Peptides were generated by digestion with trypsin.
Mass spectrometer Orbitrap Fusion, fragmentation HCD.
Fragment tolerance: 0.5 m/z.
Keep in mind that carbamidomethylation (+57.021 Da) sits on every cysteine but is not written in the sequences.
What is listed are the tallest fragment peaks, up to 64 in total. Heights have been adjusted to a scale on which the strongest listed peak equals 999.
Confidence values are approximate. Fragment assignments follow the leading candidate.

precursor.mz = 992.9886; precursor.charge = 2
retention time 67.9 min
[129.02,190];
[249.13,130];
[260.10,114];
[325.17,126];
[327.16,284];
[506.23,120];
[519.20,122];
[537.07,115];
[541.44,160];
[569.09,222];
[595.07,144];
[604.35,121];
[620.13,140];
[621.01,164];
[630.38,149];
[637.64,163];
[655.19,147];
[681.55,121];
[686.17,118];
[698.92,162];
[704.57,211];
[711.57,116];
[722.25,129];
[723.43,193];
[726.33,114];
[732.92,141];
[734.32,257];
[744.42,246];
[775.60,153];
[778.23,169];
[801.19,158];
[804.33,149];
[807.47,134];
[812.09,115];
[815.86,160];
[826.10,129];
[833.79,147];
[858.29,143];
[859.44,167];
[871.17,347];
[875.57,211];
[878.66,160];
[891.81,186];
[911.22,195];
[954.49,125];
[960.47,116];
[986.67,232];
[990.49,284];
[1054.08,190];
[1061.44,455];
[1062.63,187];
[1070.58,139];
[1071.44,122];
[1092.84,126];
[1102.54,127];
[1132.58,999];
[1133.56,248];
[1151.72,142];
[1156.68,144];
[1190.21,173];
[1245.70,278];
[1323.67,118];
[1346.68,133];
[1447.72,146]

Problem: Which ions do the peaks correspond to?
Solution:
- 260.10: y2 +LK
- 620.13: y5 +CEA
- 804.33: y7 +AI
- 990.49: y9 +GE
- 1061.44: y10 +A
- 1132.58: y11 +A
- 1245.70: y12 +I
- 1346.68: y13 +T
- 1447.72: y14 +T
- 129.02: y1-H2O
- 722.25: b6-H2O
- 249.13: a2
- 1062.63: y10 iso1
- 1133.56: y11 iso1

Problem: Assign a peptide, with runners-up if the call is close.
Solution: IYCTTTIAAGEAICEALK (prob. 0.99)

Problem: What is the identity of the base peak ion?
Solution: The signal at m/z 1132.58 is annotated y11: the last 11 residues (AAGEAICEALK), charge 1+.

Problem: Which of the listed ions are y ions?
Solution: y2, y5, y7, y9, y10, y11, y12, y13 and y14.

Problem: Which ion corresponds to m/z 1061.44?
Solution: m/z: 1061.44 | Ion: y10 | Description: the last 10 residues (AGEAICEALK), charge 1+

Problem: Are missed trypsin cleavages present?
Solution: Zero.